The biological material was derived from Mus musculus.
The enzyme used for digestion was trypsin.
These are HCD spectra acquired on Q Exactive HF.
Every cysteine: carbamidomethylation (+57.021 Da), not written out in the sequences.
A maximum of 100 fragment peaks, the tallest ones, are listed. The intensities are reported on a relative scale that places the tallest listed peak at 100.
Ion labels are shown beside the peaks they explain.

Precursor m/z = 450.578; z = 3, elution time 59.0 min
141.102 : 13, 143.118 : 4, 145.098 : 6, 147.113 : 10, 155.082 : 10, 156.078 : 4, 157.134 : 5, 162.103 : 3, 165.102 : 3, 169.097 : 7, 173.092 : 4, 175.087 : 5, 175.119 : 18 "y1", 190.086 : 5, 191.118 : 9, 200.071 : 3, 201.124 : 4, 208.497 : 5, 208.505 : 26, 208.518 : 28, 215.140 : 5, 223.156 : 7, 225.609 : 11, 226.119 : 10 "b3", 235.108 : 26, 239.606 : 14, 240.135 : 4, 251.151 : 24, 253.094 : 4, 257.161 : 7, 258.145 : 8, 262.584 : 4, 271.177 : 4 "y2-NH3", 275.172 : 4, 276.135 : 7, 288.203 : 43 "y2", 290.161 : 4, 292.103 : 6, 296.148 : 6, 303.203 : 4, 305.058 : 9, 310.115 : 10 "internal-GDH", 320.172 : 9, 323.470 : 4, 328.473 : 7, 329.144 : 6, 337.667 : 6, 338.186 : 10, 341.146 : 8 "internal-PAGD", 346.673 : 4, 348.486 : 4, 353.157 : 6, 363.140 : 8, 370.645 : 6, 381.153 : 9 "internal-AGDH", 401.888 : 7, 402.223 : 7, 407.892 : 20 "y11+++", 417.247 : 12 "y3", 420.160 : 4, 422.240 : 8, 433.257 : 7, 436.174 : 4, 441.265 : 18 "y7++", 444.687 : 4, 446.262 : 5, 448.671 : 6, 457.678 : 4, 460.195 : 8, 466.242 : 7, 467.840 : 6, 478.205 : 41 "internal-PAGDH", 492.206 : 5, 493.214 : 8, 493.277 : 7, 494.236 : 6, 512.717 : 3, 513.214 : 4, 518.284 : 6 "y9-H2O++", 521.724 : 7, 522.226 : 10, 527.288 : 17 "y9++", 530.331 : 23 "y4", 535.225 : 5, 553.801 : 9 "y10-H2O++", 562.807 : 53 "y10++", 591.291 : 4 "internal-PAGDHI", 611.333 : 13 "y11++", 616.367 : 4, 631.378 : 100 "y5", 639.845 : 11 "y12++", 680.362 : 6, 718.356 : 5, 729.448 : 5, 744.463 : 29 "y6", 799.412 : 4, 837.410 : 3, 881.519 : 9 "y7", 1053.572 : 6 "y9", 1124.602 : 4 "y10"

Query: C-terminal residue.
Arginine, symbol R.

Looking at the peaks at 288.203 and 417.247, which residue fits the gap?
Between the peaks lies a gap of 129.044, matching glutamate (E), for which the residue mass is 129.043.

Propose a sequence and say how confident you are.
{"AGPAGDHITLELR": 0.99}